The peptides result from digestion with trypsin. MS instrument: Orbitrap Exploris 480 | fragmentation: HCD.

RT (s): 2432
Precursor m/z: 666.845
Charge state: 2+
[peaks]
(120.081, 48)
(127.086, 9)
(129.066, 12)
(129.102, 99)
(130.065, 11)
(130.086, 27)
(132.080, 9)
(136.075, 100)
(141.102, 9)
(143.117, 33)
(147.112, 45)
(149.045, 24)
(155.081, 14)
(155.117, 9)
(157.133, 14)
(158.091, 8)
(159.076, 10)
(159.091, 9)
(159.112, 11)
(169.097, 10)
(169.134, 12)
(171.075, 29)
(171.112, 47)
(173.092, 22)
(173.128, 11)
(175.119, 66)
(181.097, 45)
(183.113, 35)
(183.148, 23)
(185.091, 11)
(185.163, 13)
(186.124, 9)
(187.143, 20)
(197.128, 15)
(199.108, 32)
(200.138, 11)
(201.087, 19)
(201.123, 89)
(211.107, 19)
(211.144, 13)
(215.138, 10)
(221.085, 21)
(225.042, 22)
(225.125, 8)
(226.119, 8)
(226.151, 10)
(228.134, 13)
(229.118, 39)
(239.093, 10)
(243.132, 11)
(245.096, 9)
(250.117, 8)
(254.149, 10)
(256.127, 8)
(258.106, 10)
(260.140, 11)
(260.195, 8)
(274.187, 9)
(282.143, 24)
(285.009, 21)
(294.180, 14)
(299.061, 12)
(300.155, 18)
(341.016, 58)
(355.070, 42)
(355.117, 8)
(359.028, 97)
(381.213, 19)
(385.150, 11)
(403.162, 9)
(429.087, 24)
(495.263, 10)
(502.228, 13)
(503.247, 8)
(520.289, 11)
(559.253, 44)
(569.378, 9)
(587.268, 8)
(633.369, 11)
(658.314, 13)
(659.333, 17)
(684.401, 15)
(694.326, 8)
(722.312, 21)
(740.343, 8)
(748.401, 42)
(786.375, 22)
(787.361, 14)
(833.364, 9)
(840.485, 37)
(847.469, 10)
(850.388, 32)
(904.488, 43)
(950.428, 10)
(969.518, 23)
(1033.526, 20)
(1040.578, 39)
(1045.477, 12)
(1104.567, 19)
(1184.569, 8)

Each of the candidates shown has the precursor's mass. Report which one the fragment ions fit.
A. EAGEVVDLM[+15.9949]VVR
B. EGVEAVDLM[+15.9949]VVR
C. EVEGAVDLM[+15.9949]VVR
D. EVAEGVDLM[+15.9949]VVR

It is D, EVAEGVDLM[+15.9949]VVR.

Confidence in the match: almost certain, 99%
Fragment ions:
- 158.091: y1-NH3
- 175.119: y1
- 201.123: a2
- 211.107: b2-H2O
- 229.118: b2
- 274.187: y2
- 282.143: b3-H2O
- 300.155: b3
- 520.289: y4
- 569.378: y5-CH4SO
- 633.369: y5
- 684.401: y6-CH4SO
- 748.401: y6
- 847.469: y7
- 904.488: y8
- 1033.526: y9
- 1104.567: y10